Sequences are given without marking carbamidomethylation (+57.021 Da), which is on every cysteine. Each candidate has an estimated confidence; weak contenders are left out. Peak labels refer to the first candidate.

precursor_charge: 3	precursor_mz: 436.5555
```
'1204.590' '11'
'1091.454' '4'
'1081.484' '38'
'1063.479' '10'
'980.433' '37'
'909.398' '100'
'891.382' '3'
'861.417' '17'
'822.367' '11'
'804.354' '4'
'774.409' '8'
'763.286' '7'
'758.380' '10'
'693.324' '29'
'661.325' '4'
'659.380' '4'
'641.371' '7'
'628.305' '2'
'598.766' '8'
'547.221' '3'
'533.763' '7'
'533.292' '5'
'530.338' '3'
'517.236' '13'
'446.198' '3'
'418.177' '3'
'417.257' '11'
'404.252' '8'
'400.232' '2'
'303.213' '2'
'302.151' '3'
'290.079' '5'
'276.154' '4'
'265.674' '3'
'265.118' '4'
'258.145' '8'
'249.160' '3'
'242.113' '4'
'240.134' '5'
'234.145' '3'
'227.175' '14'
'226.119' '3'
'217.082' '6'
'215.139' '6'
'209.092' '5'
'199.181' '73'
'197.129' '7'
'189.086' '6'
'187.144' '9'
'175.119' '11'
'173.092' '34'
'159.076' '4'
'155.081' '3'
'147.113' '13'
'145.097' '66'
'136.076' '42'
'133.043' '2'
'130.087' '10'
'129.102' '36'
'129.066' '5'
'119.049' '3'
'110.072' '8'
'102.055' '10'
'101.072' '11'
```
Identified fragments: 147.113 (y1 +K), 276.154 (y2 +E), 404.252 (y3 +K), 533.292 (y4 +E), 693.324 (y5 +C), 822.367 (y6 +E), 909.398 (y7 +S), 980.433 (y8 +A), 1081.484 (y9 +T), 227.175 (b2 +II), 129.102 (y1-18), 130.087 (y1-17), 258.145 (y2-18), 804.354 (y6-18), 891.382 (y7-18), 446.198 (y7-18(2+)), 1063.479 (y9-18), 199.181 (a2), 145.097 (int. TA-28), 155.081 (int. TA-18), 159.076 (int. AS), 173.092 (int. TA), 187.144 (int. IT-28), 189.086 (int. SE-28), 197.129 (int. IT-18), 215.139 (int. IT), 217.082 (int. SE), 290.079 (int. EC), 418.177 (int. CEK), 547.221 (int. ECEK), 102.055 (imm E), 133.043 (imm C(cam))
Best candidate: IITASECEKEK - almost certain, 99%
Modified residues: only the fixed ones | Formula: C54H94N14O21S | Monoisotopic mass: 1306.6439 Da | Mass error: +0.6 ppm | Cleavages seen: 9 of 10 | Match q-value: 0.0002 | From protein: Uncharacterized protein (Tb11.02.0350, Q386N5) | Protein's organism: Trypanosoma brucei | Observed mass: 1306.645 Da | Residues the ladder does not order: none

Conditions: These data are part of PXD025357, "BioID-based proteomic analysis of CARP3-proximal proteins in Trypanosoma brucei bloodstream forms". The analysed material came from Trypanosoma brucei. The sample: material: cells; time: bloodstream form. Proteolysis was carried out with trypsin. Acquisition was done on Q Exactive. Fragments with a clear isotope pattern were recalculated as singly charged ions.